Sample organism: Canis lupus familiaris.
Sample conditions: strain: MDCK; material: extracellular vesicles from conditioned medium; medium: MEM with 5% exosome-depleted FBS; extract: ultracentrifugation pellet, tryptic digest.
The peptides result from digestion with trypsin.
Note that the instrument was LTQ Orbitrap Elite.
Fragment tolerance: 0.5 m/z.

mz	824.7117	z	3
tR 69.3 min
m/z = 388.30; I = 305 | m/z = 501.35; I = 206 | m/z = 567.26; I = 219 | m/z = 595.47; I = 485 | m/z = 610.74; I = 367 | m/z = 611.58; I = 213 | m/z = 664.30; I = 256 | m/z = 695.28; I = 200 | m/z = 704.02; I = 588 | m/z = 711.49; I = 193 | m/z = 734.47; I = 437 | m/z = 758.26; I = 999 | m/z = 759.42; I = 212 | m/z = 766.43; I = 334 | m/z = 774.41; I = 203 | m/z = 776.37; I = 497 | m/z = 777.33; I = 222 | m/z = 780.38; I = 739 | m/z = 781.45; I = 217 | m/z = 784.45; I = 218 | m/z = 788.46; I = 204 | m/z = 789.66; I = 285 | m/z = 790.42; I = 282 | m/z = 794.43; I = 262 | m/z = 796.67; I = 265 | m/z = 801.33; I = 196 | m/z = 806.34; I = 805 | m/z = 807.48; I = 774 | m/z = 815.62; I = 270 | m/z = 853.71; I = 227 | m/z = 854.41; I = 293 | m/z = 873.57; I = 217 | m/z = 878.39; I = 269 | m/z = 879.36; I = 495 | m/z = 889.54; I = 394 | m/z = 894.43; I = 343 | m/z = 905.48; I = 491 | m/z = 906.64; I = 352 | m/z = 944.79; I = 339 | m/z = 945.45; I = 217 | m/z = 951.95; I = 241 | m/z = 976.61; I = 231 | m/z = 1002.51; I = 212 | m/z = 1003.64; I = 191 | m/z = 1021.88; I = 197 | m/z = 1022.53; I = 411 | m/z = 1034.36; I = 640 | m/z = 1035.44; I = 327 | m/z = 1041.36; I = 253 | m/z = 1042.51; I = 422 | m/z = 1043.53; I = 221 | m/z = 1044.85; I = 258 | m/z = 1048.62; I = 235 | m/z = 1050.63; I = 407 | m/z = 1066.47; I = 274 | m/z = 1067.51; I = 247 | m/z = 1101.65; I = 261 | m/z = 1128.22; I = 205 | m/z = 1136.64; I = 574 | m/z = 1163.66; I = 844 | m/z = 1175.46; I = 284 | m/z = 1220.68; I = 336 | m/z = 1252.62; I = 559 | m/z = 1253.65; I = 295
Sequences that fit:
1. AEATGHQAGAGDGEWEEC(+57.02)DIKLK	99%
Elemental formula: C103H158N30O39S
Explained intensity: 47%
Backbone bonds with an ion: 17 of 22
Protein: AHNAK nucleoprotein (AHNAK, A0A8C0MJ24)
Residues whose order the peaks leave open: G9-A10, G11-D12, G13-E14, C18-D19, K21-L22
Explained peaks: y3 (388.30); y4 (501.35); y6 (776.37); y7 (905.48); y8 (1034.36); y9 (1220.68); y11^2 (704.02); y16^2 (889.54); y18^2 (1021.88); y19^2 (1050.63); y20^3 (734.47); y21^2 (1136.64); y21^3 (758.26); y22^3 (801.33); b6 (567.26); b7 (695.28); b8 (766.43); b10 (894.43); b12 (1066.47); b14 (1252.62); b16^2 (784.45); b22^2 (1163.66); y6 iso1 (777.33); y7 iso1 (906.64); y8 iso1 (1035.44); b14 iso1 (1253.65)